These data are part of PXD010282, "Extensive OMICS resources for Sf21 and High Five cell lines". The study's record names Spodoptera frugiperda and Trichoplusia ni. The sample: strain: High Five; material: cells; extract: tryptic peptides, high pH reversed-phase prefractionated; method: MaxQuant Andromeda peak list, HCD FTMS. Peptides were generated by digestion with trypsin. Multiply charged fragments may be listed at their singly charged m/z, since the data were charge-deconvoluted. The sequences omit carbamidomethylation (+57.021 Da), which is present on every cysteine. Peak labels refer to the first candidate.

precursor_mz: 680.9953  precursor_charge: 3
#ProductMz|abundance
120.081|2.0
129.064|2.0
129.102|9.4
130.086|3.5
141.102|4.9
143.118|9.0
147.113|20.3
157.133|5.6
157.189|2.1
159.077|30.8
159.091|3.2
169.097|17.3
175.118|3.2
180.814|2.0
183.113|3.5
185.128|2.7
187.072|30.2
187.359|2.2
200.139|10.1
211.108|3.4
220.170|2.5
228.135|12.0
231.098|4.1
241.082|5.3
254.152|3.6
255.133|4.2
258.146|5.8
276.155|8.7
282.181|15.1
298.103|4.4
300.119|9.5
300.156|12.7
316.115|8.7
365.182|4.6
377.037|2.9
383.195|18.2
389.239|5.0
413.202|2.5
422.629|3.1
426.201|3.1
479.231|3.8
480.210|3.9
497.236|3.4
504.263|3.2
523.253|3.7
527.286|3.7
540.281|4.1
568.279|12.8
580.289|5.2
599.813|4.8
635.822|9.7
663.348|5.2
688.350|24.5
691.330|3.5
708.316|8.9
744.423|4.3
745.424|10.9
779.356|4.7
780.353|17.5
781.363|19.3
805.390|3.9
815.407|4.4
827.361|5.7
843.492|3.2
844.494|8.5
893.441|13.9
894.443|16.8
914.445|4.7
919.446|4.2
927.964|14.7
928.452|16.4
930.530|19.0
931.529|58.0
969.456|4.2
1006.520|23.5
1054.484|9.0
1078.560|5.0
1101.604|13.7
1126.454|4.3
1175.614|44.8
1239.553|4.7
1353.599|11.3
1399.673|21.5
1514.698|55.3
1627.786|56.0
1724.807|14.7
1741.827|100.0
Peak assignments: 129.102 = y1-H2O+, 130.086 = y1-NH3+, 141.102 = int. AP-CO, 147.113 = y1+, 157.133 = int. AL-CO, 159.077 = a2+, 169.097 = int. AP, 185.128 = int. AL, 187.072 = b2+, 200.139 = int. LN-CO, 228.135 = int. LN, 258.146 = y2-H2O+, 276.155 = y2+, 300.119 = int. PSD, 300.156 = b3+, 389.239 = y3+, 413.202 = int. PSDL, 504.263 = y4+, 527.286 = b5+, 635.822 = y11++, 688.350 = y6+, 691.330 = y12-H2O++, 805.390 = y14-H2O++, 914.445 = y8+, 919.446 = y16-NH3++, 927.964 = y16++, 1399.673 = y12+, 1514.698 = y13+, 1627.786 = y14+, 1724.807 = y15-NH3+, 1741.827 = y15+
Putative peptide: DALNLDEERAPEPSDLEK
Confidence in the match: near certain, 99%
Modifications: none | Formula: C85H137N23O35 | Precursor mass error: -0.3 ppm | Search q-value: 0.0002 | Precursor neutral mass: 2039.964 Da